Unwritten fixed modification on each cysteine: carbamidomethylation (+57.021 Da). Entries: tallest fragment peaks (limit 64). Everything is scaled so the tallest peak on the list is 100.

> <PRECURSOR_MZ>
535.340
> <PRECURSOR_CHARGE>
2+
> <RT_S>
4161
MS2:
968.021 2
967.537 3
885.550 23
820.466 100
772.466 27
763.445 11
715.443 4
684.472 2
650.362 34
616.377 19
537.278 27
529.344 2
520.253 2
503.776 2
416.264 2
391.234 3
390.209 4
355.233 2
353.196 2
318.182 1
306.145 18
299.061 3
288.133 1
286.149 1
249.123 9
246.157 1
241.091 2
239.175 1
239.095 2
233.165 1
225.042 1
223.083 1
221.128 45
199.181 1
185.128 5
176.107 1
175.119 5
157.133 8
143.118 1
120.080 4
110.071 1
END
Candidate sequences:
#1 AILGVSIAVAR [very high]
Calculated monoisotopic mass: 1068.6655 Da; Order not fixed by the main ion series: A1-I2, A8-V9
Fragment annotation: 175.12 is y1 | 246.16 is y2 | 416.26 is y4 | 529.34 is y5 | 616.38 is y6 | 715.44 is y7 | 772.47 is y8 | 885.55 is y9 | 185.13 is b2 | 355.23 is b4 | 157.13 is a2

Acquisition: Origin (species): Staphylococcus aureus. Cleavage enzyme: trypsin. Instrument used: Orbitrap Fusion Lumos.